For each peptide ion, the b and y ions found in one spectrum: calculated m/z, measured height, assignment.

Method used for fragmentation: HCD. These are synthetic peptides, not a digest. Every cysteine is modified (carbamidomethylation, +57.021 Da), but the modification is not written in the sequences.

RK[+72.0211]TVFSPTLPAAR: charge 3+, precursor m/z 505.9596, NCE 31
175.119  34 = y1
207.627  13 = y4(2+)
264.169  1 = y5(2+)
279.174  1 = b4(2+)
317.193  7 = y3
357.224  2 = b2
363.219  18 = y7(2+)
396.224  4 = b6(2+)
406.735  2 = y8(2+)
414.246  100 = y4
444.751  1 = b7(2+)
458.272  5 = b3
495.274  1 = b8(2+)
527.330  16 = y5
557.341  48 = b4
628.378  19 = y6
680.385  2 = y12(2+)
704.409  29 = b5
725.430  36 = y7
791.441  36 = b6
812.462  4 = y8
959.531  1 = y9
989.541  4 = b8

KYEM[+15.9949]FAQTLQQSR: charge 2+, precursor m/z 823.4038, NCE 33
175.119  21 = y1
262.151  27 = y2
292.166  21 = b2
390.210  37 = y3
421.208  24 = b3
518.268  34 = y4
568.244  3 = b4
631.352  32 = y5
715.312  4 = b5
732.400  58 = y6
786.349  5 = b6
860.458  76 = y7
931.496  100 = y8
1015.455  5 = b8
1078.564  79 = y9
1128.539  4 = b9
1225.599  15 = y10
1256.598  2 = b10
1354.642  23 = y11
1517.705  14 = y12

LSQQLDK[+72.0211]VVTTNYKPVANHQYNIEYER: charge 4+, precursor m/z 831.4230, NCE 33
175.119  31 = y1
201.123  29 = b2
304.162  7 = y2
329.182  12 = b3
443.237  3 = b7(2+)
457.241  26 = b4
467.225  25 = y3
570.325  9 = b5
596.267  18 = y4
626.291  17 = y9(2+)
683.313  6 = y10(2+)
685.352  6 = b6
709.352  13 = y5
713.680  5 = y17(3+)
718.831  15 = y11(2+)
747.363  25 = y18(3+)
780.385  20 = y19(3+)
813.408  16 = y20(3+)
816.892  100 = y13(2+)
823.394  30 = y6
880.114  6 = y21(3+)
880.939  33 = y14(2+)
885.468  7 = b7
918.456  18 = y22(3+)
956.151  6 = y23(3+)
962.471  23 = y15(2+)
984.536  8 = b8
986.458  73 = y7
1019.492  26 = y16(2+)
1070.016  42 = y17(2+)
1070.534  48 = y26(3+)
1114.516  47 = y8
1120.540  81 = y18(2+)
1170.074  85 = y19(2+)
1219.609  42 = y20(2+)
1251.575  19 = y9
1285.700  5 = b11
1319.667  11 = y21(2+)
1365.618  18 = y10
1377.180  12 = y22(2+)
1433.722  5 = y23(2+)
1436.655  17 = y11
1535.724  5 = y12
1632.776  82 = y13
1760.871  3 = y14

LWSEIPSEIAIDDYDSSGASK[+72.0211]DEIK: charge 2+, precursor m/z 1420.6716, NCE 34
147.113  27 = y1
300.171  100 = b2
516.245  91 = b4
791.415  49 = y6
919.473  32 = y8
1093.537  47 = y10
1371.627  33 = y12
1785.802  53 = y16